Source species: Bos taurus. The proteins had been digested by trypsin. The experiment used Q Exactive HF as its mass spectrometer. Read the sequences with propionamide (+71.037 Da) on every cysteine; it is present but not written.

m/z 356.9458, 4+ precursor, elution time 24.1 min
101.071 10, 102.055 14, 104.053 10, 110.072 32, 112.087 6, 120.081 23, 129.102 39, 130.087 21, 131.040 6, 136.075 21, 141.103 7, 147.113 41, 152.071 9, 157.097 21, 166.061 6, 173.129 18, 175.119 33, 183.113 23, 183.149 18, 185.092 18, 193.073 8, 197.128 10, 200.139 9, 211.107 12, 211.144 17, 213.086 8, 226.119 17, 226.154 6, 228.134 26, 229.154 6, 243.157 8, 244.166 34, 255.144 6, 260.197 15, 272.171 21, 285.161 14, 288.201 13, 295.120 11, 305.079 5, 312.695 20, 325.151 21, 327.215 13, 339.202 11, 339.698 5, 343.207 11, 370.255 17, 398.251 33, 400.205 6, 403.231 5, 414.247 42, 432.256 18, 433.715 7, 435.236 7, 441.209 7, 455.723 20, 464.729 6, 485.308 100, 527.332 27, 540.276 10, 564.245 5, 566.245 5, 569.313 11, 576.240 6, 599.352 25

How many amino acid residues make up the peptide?
The peptide has 13 residues.

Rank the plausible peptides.
RVAAVETEHGSIR
ID confidence: 99%

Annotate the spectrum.
y4-18 (414.247); y1 (175.119); b4 (398.251); imm H (110.072); b2-17^2+ (120.081); y8-18^2+ (455.723); y4 (432.256); a4 (370.255); y5^2+ (285.161); imm E (102.055); y2 (288.201); b3 (327.215); y5 (569.313); y7^2+ (400.205); imm R-17 (112.087); y8^2+ (464.729)

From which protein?
Sarcosine dehydrogenase (SARDH, E1BB28), residues 252 to 264.

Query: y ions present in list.
y1, y2, y4, y5, y7 and y8.

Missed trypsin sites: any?
Missed sites: 1, after R1.

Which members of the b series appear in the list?
b3 and b4.